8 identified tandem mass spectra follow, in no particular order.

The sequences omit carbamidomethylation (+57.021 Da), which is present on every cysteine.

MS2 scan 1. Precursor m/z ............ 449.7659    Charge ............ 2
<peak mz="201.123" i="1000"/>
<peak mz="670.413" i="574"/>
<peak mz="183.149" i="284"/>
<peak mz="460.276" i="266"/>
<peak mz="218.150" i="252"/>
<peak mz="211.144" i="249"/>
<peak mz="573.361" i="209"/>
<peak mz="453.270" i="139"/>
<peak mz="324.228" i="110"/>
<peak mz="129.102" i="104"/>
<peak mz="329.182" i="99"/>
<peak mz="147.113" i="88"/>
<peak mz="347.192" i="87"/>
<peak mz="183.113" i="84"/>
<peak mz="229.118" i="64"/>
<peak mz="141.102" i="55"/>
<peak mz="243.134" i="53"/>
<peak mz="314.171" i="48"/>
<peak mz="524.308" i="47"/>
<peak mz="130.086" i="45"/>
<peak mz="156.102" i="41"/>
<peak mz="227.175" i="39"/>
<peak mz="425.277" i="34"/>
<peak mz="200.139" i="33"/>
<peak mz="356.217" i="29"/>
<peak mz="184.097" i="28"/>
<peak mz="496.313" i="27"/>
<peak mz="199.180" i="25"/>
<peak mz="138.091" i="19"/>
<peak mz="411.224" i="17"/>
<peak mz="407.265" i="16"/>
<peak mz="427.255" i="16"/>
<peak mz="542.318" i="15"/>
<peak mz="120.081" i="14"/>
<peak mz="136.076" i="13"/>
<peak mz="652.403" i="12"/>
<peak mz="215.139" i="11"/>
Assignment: DLPLLEAK
How sure: 99%
Mods: none | Explained intensity: 91% | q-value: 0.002
Peaks accounted for: y1 = 147.11 | y2 = 218.15 | y3 = 347.19 | y4 = 460.28 | y5 = 573.36 | y6 = 670.41 | b2 = 229.12 | y1-H2O = 129.10 | y1-NH3 = 130.09 | y2-H2O = 200.14 | y3-H2O = 329.18 | y6-H2O = 652.40 | a2 = 201.12 | LP-CO internal = 183.15 | LL-CO internal = 199.18 | LP internal = 211.14 | LE-CO internal = 215.14 | LL internal = 227.18 | LE internal = 243.13 | LEA internal = 314.17 | LPL internal = 324.23 | LLE internal = 356.22 | LLEA internal = 427.26 | PLLE internal = 453.27 | PLLEA internal = 524.31

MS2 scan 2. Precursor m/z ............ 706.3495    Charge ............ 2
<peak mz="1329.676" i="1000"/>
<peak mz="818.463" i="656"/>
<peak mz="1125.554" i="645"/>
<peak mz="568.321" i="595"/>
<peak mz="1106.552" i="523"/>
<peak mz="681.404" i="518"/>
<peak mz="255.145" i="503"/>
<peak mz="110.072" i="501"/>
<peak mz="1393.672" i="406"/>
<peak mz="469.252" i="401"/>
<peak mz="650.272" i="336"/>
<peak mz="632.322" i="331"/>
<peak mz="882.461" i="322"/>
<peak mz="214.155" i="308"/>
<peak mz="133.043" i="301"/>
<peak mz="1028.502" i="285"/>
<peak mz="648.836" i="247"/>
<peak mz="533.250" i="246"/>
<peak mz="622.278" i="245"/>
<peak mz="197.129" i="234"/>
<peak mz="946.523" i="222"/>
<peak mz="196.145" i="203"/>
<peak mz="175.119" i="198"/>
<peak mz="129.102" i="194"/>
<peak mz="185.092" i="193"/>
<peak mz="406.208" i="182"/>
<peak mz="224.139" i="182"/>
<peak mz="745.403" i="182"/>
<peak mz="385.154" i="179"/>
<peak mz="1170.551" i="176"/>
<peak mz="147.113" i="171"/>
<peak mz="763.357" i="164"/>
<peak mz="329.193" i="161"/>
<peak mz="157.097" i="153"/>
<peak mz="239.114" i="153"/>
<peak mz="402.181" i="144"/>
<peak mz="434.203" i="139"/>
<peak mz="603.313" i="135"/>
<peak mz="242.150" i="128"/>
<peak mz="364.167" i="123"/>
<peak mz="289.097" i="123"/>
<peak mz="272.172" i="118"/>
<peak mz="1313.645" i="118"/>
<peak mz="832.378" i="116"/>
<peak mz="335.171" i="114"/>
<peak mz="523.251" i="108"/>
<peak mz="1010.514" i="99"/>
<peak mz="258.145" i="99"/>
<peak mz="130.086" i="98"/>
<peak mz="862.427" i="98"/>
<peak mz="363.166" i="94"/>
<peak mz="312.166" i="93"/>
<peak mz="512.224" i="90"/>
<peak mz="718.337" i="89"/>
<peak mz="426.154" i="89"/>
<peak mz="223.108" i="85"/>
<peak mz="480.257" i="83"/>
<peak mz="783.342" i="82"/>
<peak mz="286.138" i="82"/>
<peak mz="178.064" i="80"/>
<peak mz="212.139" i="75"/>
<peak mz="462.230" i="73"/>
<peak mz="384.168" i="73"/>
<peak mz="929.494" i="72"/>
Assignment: QLCQHIVGM[+15.9949]GPR
How sure: 99%
Mods: oxidation on M9 | Explained intensity: 56% | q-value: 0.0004
Peaks accounted for: y1 = 175.12 | y2 = 272.17 | y3 = 329.19 | y5 = 533.25 | y6 = 632.32 | y7 = 745.40 | y8 = 882.46 | y9 = 1010.51 | y10 = 1170.55 | b2 = 242.15 | b3 = 402.18 | y2-NH3 = 255.15 | y3-NH3 = 312.17 | y5-CH4SO = 469.25 | y6-CH4SO = 568.32 | y7-CH4SO = 681.40 | y8-CH4SO = 818.46 | y9-CH4SO = 946.52 | y10-CH4SO = 1106.55 | b2-H2O = 224.14 | b3-H2O = 384.17 | b3-NH3 = 385.15 | b4-H2O = 512.22 | b5-NH3 = 650.27 | b6-NH3 = 763.36 | b7-NH3 = 862.43 | a2 = 214.16 | CQH internal = 426.15 | H immonium = 110.07 | C(cam) immonium = 133.04

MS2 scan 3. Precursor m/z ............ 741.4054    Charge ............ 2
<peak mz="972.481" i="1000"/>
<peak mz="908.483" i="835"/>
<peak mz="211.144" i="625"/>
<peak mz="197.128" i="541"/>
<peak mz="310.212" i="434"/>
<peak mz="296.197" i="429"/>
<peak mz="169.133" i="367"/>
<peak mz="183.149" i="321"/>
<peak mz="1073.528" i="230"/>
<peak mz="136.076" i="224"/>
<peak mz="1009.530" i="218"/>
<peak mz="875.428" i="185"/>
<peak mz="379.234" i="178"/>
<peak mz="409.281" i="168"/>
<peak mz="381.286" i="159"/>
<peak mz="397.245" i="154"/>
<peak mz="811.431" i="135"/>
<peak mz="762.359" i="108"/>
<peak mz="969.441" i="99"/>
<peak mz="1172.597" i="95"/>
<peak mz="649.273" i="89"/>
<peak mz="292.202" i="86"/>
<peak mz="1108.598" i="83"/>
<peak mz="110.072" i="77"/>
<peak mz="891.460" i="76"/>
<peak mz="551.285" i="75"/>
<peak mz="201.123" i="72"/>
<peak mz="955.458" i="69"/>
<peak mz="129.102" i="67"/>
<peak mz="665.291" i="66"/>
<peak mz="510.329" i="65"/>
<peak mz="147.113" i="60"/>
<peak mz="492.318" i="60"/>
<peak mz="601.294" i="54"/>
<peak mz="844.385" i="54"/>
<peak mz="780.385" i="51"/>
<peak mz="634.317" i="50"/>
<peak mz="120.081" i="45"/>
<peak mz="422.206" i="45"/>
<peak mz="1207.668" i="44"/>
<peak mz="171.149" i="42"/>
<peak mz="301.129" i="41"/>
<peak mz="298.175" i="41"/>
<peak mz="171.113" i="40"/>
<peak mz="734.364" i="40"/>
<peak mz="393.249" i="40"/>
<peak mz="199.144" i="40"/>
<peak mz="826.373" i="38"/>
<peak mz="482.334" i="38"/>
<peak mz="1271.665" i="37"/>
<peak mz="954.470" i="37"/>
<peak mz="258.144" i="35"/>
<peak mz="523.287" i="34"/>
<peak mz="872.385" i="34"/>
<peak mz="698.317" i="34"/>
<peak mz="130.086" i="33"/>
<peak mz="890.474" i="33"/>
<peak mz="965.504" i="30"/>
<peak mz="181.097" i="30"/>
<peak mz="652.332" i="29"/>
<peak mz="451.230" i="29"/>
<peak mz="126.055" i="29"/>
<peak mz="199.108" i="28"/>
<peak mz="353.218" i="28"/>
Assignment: LPVVTPPLNEM[+15.9949]QK
How sure: 99%
Mods: oxidation on M11 | Explained intensity: 83% | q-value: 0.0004
Peaks accounted for: y1 = 147.11 | y3 = 422.21 | y5 = 665.29 | y7 = 875.43 | y8 = 972.48 | y9 = 1073.53 | y10 = 1172.60 | y11 = 1271.67 | b2 = 211.14 | b3 = 310.21 | b4 = 409.28 | b5 = 510.33 | y1-H2O = 129.10 | y1-NH3 = 130.09 | y2-NH3 = 258.14 | y5-CH4SO = 601.29 | y7-CH4SO = 811.43 | y8-CH4SO = 908.48 | y8-H2O = 954.47 | y8-NH3 = 955.46 | y9-CH4SO = 1009.53 | y10-CH4SO = 1108.60 | y11-CH4SO = 1207.67 | b3-H2O = 292.20 | b5-H2O = 492.32 | a2 = 183.15 | a4 = 381.29 | a5 = 482.33 | PV-CO internal = 169.13 | TP-CO internal = 171.11 | VV-CO internal = 171.15 | TP-H2O internal = 181.10 | PV internal = 197.13 | TP internal = 199.11 | VV internal = 199.14 | VT internal = 201.12 | PVV internal = 296.20 | VTP internal = 298.18 | PVVT internal = 397.25 | PPLNE internal = 551.29 | PPLNEM[+15.9949] internal = 698.32

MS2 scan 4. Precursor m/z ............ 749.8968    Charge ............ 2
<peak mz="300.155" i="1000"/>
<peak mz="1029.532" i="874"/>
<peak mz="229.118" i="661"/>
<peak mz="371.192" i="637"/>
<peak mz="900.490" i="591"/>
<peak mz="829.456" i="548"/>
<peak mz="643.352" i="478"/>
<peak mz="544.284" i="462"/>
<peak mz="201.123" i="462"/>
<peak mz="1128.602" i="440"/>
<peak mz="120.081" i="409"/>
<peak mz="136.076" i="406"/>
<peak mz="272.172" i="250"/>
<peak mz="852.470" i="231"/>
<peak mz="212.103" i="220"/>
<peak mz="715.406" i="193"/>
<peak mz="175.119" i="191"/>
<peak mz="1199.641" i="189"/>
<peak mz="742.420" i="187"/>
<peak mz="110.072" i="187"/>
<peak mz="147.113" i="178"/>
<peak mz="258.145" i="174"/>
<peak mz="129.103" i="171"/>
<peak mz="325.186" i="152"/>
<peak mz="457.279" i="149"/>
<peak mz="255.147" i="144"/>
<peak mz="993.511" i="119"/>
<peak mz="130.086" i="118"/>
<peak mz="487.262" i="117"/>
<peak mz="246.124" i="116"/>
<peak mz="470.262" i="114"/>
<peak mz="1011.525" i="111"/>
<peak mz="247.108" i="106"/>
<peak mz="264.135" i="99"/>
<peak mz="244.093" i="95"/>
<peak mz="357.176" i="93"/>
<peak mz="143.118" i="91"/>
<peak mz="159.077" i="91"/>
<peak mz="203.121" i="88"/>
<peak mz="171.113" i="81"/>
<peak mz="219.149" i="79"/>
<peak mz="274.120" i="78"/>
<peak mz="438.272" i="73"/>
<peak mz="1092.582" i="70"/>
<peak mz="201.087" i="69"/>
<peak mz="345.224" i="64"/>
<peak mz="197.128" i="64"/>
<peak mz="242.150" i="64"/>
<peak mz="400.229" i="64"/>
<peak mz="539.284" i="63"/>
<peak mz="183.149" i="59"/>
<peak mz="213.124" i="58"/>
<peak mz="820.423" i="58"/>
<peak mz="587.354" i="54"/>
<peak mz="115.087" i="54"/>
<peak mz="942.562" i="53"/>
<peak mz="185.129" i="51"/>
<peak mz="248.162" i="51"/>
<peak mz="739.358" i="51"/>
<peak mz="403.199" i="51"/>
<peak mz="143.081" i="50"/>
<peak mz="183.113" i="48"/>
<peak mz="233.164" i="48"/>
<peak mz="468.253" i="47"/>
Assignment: DLAAVEASVVGSQPR
How sure: 99%
Mods: none | Explained intensity: 67% | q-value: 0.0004
Peaks accounted for: y1 = 175.12 | y2 = 272.17 | y3 = 400.23 | y4 = 487.26 | y5 = 544.28 | y6 = 643.35 | y7 = 742.42 | y8 = 829.46 | y9 = 900.49 | y10 = 1029.53 | y11 = 1128.60 | y12 = 1199.64 | b2 = 229.12 | b3 = 300.16 | b4 = 371.19 | b5 = 470.26 | y2-NH3 = 255.15 | y10-H2O = 1011.53 | b8-H2O = 739.36 | a2 = 201.12 | AA-CO internal = 115.09 | AA internal = 143.08 | AV-CO internal = 143.12 | AS internal = 159.08 | AV internal = 171.11 | LA internal = 185.13 | EA internal = 201.09 | AAV internal = 242.15 | ASV internal = 258.15

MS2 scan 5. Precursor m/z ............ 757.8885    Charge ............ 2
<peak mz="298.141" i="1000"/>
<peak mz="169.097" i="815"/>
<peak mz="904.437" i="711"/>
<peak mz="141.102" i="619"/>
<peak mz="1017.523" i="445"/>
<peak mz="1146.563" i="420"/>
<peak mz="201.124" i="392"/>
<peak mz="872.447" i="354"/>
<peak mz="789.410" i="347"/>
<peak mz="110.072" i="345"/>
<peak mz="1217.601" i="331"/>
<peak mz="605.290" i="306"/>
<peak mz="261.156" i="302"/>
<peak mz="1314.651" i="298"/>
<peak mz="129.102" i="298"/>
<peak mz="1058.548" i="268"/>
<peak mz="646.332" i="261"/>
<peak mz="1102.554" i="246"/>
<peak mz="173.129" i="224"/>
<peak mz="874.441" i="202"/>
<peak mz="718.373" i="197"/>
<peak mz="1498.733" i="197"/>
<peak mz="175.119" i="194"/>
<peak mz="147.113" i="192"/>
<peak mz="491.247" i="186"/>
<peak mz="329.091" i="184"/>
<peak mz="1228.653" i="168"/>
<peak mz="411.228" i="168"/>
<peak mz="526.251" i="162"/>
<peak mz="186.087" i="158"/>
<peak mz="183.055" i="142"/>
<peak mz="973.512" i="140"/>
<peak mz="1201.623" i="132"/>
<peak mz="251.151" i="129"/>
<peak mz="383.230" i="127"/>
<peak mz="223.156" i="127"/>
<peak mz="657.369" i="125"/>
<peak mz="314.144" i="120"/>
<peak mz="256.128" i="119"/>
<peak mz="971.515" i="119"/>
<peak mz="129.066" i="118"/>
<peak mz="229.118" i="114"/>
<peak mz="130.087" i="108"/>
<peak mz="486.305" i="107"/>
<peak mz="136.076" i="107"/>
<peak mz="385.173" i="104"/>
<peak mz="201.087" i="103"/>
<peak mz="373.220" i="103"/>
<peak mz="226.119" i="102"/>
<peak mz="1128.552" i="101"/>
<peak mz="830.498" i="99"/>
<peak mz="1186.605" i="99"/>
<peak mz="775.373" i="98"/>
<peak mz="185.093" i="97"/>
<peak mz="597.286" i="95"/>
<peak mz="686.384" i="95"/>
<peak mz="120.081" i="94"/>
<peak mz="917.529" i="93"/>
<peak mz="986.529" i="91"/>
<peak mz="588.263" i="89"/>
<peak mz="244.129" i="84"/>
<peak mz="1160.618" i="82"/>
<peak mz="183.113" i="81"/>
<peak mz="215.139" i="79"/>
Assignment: LSPAEIDALNTENK
How sure: 99%
Mods: none | Explained intensity: 48% | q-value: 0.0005
Peaks accounted for: y1 = 147.11 | y2 = 261.16 | y4 = 491.25 | y5 = 605.29 | y6 = 718.37 | y7 = 789.41 | y8 = 904.44 | y9 = 1017.52 | y10 = 1146.56 | y11 = 1217.60 | y12 = 1314.65 | b2 = 201.12 | y1-H2O = 129.10 | y1-NH3 = 130.09 | y2-NH3 = 244.13 | y5-NH3 = 588.26 | y10-H2O = 1128.55 | b2-H2O = 183.11 | a2 = 173.13 | SPA internal = 256.13 | PAE internal = 298.14 | SPAE internal = 385.17 | PAEID internal = 526.25 | PAEIDA internal = 597.29

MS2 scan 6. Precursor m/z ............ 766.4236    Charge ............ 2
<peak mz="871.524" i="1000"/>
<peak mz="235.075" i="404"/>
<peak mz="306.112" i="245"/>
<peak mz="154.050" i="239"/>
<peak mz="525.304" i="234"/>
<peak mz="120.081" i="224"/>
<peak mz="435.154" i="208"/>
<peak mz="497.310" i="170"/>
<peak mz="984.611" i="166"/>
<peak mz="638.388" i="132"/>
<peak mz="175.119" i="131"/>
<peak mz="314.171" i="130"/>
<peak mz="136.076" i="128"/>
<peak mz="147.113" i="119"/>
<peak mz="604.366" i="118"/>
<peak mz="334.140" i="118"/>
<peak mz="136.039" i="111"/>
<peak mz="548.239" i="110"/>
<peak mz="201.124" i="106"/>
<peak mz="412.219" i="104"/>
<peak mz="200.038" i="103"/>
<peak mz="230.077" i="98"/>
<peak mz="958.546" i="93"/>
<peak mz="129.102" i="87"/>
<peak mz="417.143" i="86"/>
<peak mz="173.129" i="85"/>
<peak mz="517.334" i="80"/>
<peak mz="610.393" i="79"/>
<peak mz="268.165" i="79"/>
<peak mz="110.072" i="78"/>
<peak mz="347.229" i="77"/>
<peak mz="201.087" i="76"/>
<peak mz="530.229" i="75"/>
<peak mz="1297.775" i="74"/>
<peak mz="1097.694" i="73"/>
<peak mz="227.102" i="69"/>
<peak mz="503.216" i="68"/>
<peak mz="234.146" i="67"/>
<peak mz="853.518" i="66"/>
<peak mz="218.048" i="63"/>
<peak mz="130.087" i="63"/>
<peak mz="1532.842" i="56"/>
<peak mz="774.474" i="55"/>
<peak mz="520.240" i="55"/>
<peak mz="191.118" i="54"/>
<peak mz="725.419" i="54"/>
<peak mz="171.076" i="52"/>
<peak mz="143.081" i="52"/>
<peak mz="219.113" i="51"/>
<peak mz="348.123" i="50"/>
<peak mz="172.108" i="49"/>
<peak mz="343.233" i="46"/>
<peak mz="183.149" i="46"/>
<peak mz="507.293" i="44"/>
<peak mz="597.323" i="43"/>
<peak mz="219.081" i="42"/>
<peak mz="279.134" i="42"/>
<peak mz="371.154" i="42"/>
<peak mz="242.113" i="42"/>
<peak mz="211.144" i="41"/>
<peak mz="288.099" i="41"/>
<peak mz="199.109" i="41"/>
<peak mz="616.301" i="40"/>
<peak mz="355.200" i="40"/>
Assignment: SM[+15.9949]AELLPGLSGILSK
How sure: 99%
Mods: oxidation on M2 | Explained intensity: 65% | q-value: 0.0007
Peaks accounted for: y1 = 147.11 | y2 = 234.15 | y3 = 347.23 | y5 = 517.33 | y6 = 604.37 | y8 = 774.47 | y9 = 871.52 | y10 = 984.61 | y11 = 1097.69 | y13 = 1297.78 | b2 = 235.08 | b3 = 306.11 | b4 = 435.15 | b5 = 548.24 | y1-H2O = 129.10 | y1-NH3 = 130.09 | y9-H2O = 853.52 | b2-CH4SO = 171.08 | b3-CH4SO = 242.11 | b3-H2O = 288.10 | b4-CH4SO = 371.15 | b4-H2O = 417.14 | b5-H2O = 530.23 | b6-CH4SO = 597.32 | a5 = 520.24 | LS-CO internal = 173.13 | LP-CO internal = 183.15 | AE internal = 201.09 | LS internal = 201.12 | LP internal = 211.14 | M[+15.9949]A internal = 219.08 | LPG internal = 268.17 | AEL internal = 314.17 | M[+15.9949]AE internal = 348.12 | PGLS internal = 355.20 | PGLSG internal = 412.22 | PGLSGI internal = 525.30

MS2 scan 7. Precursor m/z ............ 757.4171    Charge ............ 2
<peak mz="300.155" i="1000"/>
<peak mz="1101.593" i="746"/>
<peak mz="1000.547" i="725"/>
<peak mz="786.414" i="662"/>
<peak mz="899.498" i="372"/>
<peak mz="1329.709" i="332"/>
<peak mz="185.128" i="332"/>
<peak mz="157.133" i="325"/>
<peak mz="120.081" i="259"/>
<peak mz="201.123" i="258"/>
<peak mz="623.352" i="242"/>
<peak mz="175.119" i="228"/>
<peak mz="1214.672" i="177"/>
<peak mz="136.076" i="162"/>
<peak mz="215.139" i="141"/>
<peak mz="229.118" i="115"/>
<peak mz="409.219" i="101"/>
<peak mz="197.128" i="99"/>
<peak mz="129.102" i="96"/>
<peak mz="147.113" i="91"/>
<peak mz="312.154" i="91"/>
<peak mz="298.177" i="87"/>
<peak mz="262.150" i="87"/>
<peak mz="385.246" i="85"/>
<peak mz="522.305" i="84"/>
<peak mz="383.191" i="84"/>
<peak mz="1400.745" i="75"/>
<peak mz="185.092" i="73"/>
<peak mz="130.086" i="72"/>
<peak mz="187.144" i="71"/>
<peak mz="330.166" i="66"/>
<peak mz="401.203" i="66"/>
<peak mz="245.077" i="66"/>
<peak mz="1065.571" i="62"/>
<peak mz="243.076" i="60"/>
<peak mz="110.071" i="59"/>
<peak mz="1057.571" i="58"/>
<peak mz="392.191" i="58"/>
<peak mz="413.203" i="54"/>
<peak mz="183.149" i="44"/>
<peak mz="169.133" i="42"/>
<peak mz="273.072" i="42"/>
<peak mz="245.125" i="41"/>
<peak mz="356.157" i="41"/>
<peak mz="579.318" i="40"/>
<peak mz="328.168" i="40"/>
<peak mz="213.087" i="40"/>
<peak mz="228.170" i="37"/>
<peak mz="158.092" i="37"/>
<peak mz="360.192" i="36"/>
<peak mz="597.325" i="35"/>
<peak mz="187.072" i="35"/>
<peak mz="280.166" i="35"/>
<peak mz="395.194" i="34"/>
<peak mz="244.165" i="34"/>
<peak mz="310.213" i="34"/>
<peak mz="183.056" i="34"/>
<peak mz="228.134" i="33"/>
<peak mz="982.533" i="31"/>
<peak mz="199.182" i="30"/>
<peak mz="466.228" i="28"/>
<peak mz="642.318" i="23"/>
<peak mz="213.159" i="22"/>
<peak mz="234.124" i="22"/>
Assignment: LADLTTLYTLFSR
How sure: 99%
Mods: none | Explained intensity: 81% | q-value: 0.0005
Peaks accounted for: y1 = 175.12 | y2 = 262.15 | y3 = 409.22 | y4 = 522.31 | y5 = 623.35 | y6 = 786.41 | y7 = 899.50 | y8 = 1000.55 | y9 = 1101.59 | y10 = 1214.67 | y11 = 1329.71 | y12 = 1400.75 | b2 = 185.13 | b3 = 300.16 | y1-NH3 = 158.09 | y2-NH3 = 245.13 | y3-NH3 = 392.19 | y8-H2O = 982.53 | b6-H2O = 597.33 | a2 = 157.13 | AD internal = 187.07 | LT-CO internal = 187.14 | LT-H2O internal = 197.13 | DL-CO internal = 201.12 | LT internal = 215.14 | DL internal = 229.12 | DLT-H2O internal = 312.15 | DLT internal = 330.17 | ADLT internal = 401.20 | F immonium = 120.08 | Y immonium = 136.08

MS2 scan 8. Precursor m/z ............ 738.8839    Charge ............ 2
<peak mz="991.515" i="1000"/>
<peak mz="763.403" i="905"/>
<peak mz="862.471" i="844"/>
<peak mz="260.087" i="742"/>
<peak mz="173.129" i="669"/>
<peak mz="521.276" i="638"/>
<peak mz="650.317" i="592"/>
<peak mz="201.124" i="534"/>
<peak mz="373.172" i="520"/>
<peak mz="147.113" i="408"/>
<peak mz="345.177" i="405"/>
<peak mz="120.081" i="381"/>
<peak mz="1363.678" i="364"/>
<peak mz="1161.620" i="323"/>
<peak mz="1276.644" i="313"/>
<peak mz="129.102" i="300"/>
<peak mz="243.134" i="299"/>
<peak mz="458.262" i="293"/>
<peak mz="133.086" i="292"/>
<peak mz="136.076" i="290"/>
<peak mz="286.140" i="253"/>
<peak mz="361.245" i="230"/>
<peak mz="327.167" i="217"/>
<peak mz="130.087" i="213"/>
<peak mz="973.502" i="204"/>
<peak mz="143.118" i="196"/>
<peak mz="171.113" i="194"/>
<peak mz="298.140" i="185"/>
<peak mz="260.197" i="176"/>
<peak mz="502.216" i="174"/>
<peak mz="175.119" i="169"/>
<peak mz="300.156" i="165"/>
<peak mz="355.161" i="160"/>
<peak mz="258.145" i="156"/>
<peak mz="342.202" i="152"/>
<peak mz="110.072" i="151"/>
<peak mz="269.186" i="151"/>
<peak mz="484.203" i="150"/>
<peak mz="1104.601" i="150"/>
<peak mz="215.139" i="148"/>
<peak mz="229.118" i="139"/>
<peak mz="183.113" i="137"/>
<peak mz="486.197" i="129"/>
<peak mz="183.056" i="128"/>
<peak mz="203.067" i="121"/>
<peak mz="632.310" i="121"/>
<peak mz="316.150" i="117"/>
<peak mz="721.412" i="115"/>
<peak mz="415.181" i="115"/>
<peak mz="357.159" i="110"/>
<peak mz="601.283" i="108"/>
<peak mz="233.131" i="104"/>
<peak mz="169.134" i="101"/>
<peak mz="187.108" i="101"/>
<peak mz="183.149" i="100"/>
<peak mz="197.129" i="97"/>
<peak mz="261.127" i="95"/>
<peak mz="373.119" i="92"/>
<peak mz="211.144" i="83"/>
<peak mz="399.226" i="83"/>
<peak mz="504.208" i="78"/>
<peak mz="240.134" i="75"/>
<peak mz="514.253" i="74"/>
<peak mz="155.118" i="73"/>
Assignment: ISDGLEVLECTIK
How sure: 99%
Mods: only the fixed ones | Explained intensity: 75% | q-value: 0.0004
Peaks accounted for: y1 = 147.11 | y2 = 260.20 | y3 = 361.25 | y4 = 521.28 | y5 = 650.32 | y6 = 763.40 | y7 = 862.47 | y8 = 991.52 | y9 = 1104.60 | y10 = 1161.62 | y11 = 1276.64 | y12 = 1363.68 | b2 = 201.12 | b3 = 316.15 | b4 = 373.17 | y1-H2O = 129.10 | y1-NH3 = 130.09 | y5-H2O = 632.31 | y8-H2O = 973.50 | b2-H2O = 183.11 | b3-H2O = 298.14 | b4-H2O = 355.16 | a2 = 173.13 | a4 = 345.18 | GL-CO internal = 143.12 | GL internal = 171.11 | TI-H2O internal = 197.13 | SD internal = 203.07 | TI internal = 215.14 | EV internal = 229.12 | LE internal = 243.13 | SDG internal = 260.09 | DGL internal = 286.14 | GLE internal = 300.16 | LEV internal = 342.20 | GLEV internal = 399.23 | DGLE internal = 415.18

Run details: Organisms in this study: Spodoptera frugiperda and Trichoplusia ni. Peptides were produced with trypsin as the protease. Fragment peaks have been charge-reduced to 1+ wherever their charge could be determined.